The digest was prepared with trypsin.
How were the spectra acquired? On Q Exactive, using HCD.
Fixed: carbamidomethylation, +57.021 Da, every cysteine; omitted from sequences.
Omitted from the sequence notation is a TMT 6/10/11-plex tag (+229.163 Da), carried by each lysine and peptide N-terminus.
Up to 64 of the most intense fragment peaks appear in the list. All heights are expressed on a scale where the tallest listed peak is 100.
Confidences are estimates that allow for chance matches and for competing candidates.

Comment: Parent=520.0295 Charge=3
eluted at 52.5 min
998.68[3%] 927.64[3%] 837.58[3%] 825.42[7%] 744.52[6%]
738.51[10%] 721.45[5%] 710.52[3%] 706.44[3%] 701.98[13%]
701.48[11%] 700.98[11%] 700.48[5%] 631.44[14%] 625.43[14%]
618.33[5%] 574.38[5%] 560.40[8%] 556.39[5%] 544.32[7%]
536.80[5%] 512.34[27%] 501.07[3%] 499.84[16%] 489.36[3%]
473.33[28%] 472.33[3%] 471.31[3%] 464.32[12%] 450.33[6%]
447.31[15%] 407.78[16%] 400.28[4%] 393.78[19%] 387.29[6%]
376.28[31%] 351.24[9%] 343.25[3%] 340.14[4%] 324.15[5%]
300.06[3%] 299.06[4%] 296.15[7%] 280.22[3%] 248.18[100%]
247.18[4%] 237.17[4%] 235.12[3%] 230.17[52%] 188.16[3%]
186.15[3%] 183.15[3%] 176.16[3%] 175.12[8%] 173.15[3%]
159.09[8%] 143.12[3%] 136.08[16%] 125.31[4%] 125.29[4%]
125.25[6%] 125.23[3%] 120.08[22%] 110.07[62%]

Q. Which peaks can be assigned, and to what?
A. {"intact tag": 230.17, "b2^2": 351.24, "y1": 376.28, "b3^2": 407.78, "y2": 447.31, "b4^2": 464.32, "b5^2": 499.84, "b6^2": 556.39, "y3": 560.40, "y4": 631.44, "b2": 701.48, "y5": 744.52, "b4": 927.64, "b5": 998.68}

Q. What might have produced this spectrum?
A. KNLLAIAK
Estimated probability: 0.99